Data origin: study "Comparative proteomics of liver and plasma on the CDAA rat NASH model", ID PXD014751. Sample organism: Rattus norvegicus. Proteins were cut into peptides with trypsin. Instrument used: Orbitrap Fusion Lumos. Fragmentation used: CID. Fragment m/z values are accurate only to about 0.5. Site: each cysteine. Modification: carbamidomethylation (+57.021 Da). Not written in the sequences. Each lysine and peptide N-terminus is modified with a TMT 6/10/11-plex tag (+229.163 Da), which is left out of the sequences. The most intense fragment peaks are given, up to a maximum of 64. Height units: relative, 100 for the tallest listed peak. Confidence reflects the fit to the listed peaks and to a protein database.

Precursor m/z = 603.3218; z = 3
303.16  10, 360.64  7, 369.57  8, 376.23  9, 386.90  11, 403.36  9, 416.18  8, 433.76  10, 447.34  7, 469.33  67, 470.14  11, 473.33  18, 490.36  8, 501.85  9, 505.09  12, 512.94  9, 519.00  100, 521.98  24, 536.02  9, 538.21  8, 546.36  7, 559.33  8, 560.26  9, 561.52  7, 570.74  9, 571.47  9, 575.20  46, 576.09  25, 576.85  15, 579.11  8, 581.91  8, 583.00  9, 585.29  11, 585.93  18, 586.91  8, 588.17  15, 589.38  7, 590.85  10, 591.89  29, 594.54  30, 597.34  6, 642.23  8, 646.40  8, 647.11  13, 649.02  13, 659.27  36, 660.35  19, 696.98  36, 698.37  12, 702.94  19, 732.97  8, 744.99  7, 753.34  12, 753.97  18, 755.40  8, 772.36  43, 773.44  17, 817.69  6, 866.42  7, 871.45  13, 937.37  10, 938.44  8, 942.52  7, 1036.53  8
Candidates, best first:
1. M[Oxidation]PYTQAVINEIQR [confident]
PTMs: oxidation on M1; Formula: C76[13C]4H131N20[15N]O24S; Theoretical neutral mass: 1806.9501 Da; Precursor mass error: -3.6 ppm; Explained intensity: 49%; Backbone bonds with an ion: 8 of 12
Marked peaks: y2 = 303.16, y6^2 = 386.90, y3 = 416.18, b6^2 = 469.33, b7^2 = 519.00, y9^2 = 536.02, b8^2 = 575.20, prec-H2O^3 = 597.34, y5-NH3 = 642.23, y5 = 659.27, y5 13C = 660.35, b10^2 = 696.98, b11^2 = 753.34, y6 = 772.36, y6 13C = 773.44, b12^2 = 817.69, b5 = 866.42, y7 = 871.45, b6 = 937.37, y8 = 942.52, b7 = 1036.53